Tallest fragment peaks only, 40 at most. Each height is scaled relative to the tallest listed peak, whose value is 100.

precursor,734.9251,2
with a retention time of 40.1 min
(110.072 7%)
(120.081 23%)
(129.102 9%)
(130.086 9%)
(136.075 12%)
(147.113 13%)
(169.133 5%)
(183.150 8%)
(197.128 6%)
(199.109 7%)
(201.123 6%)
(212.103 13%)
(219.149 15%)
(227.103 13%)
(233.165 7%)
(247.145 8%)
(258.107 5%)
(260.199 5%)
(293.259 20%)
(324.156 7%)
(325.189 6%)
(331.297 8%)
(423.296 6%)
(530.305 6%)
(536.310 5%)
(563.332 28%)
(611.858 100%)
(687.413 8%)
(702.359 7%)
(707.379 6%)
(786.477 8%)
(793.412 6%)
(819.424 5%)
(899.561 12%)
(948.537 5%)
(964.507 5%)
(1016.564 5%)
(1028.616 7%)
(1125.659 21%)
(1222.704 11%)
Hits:
#1 VFPPELVEQLGIK (99%)
PTMs: none
Formula: C70H113N15O19
Calculated monoisotopic mass: 1467.8337 Da
Error: +1.3 ppm
Matched intensity: 68%
Backbone bonds with an ion: 8 of 12
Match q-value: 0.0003
Neutral mass: 1467.836 Da
Ion assignments:
ion	m/z
F immonium	120.08
y_1-H2O+	129.10
y_1-NH3+	130.09
y_1+	147.11
internal-PE-CO	199.11
a_2+	219.15
internal-PE	227.10
b_2+	247.15
internal-EQ	258.11
y_2+	260.20
internal-PPE	324.16
internal-PPELV	536.31
y_10++	563.33
y_11++	611.86
y_6+	687.41
y_7+	786.48
y_8+	899.56
y_9+	1028.62
y_10+	1125.66
y_11+	1222.70

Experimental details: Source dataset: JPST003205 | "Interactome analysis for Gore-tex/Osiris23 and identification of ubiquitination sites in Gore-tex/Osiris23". Sample species: Drosophila melanogaster. Conditions of this sample: strain: Schneider 2 (S2) cells; material: cultured cells; medium: Sf-900II serum-free medium. The enzyme used for digestion was trypsin.